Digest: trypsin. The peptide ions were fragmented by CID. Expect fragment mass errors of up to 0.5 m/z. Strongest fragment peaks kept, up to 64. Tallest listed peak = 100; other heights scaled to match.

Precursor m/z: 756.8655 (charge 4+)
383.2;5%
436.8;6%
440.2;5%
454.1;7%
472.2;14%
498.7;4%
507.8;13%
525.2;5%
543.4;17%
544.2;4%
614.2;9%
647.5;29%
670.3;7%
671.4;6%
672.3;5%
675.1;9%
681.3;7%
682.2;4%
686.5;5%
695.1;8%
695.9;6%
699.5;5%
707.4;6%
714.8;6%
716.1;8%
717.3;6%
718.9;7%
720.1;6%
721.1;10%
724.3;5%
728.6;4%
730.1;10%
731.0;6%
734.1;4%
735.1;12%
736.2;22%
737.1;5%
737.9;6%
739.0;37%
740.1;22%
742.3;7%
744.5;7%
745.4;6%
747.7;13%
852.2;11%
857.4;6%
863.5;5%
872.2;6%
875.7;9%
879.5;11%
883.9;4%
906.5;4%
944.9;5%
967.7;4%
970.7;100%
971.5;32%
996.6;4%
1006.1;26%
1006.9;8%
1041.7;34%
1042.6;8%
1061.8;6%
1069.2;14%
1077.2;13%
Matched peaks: 970.7 y18^2, 1006.1 y19^2, 1041.7 y20^2, 1077.2 y21^2, 875.7 y26^3, 472.2 b5, 872.2 b9, 507.8 b11^2, 614.2 y6-H2O, 383.2 b4-H2O, 525.2 b6-H2O, 543.4 b6 or b12^2
Sequences that fit:
* EEAAAAEEAAAAPEAVLTLHADNFDDAIAK	0.90
Molecular formula: C130H202N34O49
Matched intensity: 36%
Bonds covered: 6 of 29
Neutral mass: 3023.433 Da